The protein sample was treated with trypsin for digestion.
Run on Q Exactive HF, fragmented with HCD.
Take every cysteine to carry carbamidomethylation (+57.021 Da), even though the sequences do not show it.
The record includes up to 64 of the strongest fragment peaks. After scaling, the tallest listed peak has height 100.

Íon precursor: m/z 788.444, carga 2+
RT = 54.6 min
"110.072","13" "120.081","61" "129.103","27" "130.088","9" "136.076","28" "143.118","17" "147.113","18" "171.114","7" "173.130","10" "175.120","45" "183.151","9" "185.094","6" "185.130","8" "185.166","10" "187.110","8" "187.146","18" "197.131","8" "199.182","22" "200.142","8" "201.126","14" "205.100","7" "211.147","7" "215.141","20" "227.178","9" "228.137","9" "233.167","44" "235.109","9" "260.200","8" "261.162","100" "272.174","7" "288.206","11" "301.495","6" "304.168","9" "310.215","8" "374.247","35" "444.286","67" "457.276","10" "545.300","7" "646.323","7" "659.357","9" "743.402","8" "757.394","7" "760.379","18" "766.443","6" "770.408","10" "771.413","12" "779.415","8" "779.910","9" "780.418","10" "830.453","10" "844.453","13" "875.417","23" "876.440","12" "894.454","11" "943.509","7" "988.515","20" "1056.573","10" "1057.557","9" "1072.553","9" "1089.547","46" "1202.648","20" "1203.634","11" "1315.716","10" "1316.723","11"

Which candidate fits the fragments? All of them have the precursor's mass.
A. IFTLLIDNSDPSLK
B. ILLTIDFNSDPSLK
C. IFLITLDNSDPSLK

C, sequence IFLITLDNSDPSLK. Matched fragment ions of the b and y series: 7 for A, 5 for B and 10 for C.

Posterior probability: 0.99
Annotation:
m/z 261.162: b2
m/z 444.286: y4
m/z 120.081: imm(F)
m/z 1089.547: y10
m/z 233.167: a2
m/z 374.247: b3
m/z 129.103: y1-H2O
m/z 875.417: y8
m/z 199.182: int. LI-CO
m/z 1202.648: y11
m/z 215.141: int. IT
m/z 988.515: y9
m/z 147.113: y1
m/z 187.146: int. IT-CO
m/z 760.379: y7
m/z 201.126: int. SL
m/z 1316.723: y12 isotope
m/z 173.130: int. SL-CO
m/z 1315.716: y12
m/z 227.178: int. LI
m/z 130.088: y1-NH3
m/z 197.131: int. IT-H2O
m/z 260.200: y2
m/z 185.094: int. PS